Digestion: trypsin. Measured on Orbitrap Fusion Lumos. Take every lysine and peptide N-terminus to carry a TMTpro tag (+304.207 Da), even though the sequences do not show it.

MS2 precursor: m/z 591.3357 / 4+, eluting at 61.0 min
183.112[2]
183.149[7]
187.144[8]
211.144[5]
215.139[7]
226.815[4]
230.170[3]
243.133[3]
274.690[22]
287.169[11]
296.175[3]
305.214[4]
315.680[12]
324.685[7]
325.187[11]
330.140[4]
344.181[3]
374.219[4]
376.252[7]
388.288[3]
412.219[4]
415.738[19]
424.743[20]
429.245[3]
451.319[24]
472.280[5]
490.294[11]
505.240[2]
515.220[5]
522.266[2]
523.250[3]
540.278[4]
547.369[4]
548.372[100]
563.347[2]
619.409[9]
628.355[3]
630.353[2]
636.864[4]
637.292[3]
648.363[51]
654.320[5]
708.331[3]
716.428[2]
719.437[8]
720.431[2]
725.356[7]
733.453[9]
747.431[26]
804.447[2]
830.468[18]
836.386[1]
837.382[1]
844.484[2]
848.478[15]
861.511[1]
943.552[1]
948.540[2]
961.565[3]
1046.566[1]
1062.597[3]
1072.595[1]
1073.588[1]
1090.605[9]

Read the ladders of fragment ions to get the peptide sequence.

The 4+ precursor ion, m/z 591.3357, has neutral mass 2361.314 Da.

y ions: C-terminus first, starting mass water plus a proton (19.018):
y1 451.319: +432.301 = K(+304.21)
y2 548.372: +97.053 = P
y3 619.409: +71.037 = A
y4 733.453: +114.044 = N
y5 861.511: +128.058 = Q
y6 948.540: +87.029 = S
Gap between the last y ion and the whole peptide (MH+): 1413.78 = a gap that this step does not resolve

With a proton (1.007) as the starting point, the b ladder from the N-terminus reads:
b1 376.252: +375.245 = A with the terminal +304.21
b2 490.294: +114.042 = N
b4 648.363: +158.069 = a gap that fits A + S, or G + T (order open)
b5 747.431: +99.068 = V
b6 848.478: +101.047 = T
b7 961.565: +113.087 = L/I
b8 1090.605: +129.040 = E

Between the cleavages of b 1090.605 and y 948.540, by the precursor mass: 324.18 = a gap that this step does not resolve

These steps get as far as AN{158.069}VTLE{324.18}SQNAPK, leaving the gaps open. Read L as L or I.

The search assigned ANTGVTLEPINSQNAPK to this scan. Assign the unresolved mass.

Gap 158.069 -> TG (158.069)
Gap 324.18 -> PIN (324.180)
The peptide's calculated mass is 2361.315 Da.

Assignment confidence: 0.99
Interpreted peaks: y1 at 451.319, y2 at 548.372, y2^2+ at 274.690, y3 at 619.409, y4 at 733.453, y5 at 861.511, y6 at 948.540, y9^2+ at 636.864, b1 at 376.252, b2 at 490.294, b4 at 648.363, b5 at 747.431, b6 at 848.478, b7 at 961.565, b8 at 1090.605, y4-NH3 at 716.428, y5-NH3 at 844.484, y9-NH3^2+ at 628.355, b2-H2O at 472.280, b4-H2O at 630.353, b6-H2O at 830.468, b7-H2O at 943.552, b8-H2O at 1072.595, b8-NH3 at 1073.588, a3 at 563.347, a5 at 719.437, internal PI-CO at 183.149, internal TL-CO at 187.144, internal PI at 211.144, internal TL at 215.139, internal LE at 243.133, internal PIN at 325.187, internal NSQ at 330.140, internal TLE at 344.181, internal PINS at 412.219, internal PINSQ at 540.278, internal PINSQN at 654.320, cleaved tag at 305.214